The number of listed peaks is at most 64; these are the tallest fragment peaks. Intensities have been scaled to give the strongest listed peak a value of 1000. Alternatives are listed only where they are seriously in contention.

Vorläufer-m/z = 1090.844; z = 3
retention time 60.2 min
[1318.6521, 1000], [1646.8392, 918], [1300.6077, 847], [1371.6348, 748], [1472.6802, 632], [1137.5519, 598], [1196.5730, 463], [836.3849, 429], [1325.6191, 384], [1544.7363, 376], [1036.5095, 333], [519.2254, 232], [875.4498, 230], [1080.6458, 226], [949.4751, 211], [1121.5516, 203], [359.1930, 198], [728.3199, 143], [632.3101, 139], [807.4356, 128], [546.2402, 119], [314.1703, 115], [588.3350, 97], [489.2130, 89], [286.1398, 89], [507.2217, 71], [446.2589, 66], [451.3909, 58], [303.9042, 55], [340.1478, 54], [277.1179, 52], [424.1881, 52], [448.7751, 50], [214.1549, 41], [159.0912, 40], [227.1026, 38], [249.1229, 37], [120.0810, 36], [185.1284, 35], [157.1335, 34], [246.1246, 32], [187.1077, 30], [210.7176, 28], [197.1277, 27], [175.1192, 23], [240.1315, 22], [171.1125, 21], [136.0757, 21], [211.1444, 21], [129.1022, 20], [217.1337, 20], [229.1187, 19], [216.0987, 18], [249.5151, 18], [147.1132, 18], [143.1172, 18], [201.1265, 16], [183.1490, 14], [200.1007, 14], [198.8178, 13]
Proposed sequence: ALELDPESSQAQWC[Carbamidomethyl]LGNAYTSLGFLC[Carbamidomethyl]PDK
Certainty: high
Alternatives: none
Modifications: carbamidomethylation on C14 and carbamidomethylation on C26 | Elemental formula: C143H216N36O48S2 | Matched intensity: 41% | Bonds covered: 12 of 28 | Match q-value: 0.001 | Source protein: Mitochondrial import receptor subunit TOM20 (PPAR00522_LOCUS22464, A0A7S0VMK6) | Residues: 66-94 | Neutral mass: 3269.510 Da
Fragment matches: F immonium at 120.0810 | y_1-H2O at 129.1022 | Y immonium at 136.0757 | int. LG-CO at 143.1172 | y_1 at 147.1132 | a_2 at 157.1335 | W immonium at 159.0912 | int. LG at 171.1125 | b_2 at 185.1284 | int. QA at 200.1007 | int. SQ at 216.0987 | int. PE at 227.1026 | int. LD at 229.1187 | b_3 at 314.1703 | y_3 at 359.1930 | y_4 at 519.2254 | y_5 at 632.3101 | y_7 at 836.3849 | y_8 at 949.4751 | y_9 at 1036.5095 | y_10 at 1137.5519 | y_11 at 1300.6077 | y_12 at 1371.6348

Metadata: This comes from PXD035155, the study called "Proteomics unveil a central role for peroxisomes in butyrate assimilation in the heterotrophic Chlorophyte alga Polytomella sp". Sample source (organism): Polytomella sp. SAG 198.80. Conditions of this sample: strain: SAG 198.80; material: cells; medium: HAP medium with acetate (1 gC/L); time: exponential growth phase. Digestion of the proteins employed trypsin. The mass spectrometer was Q Exactive HF.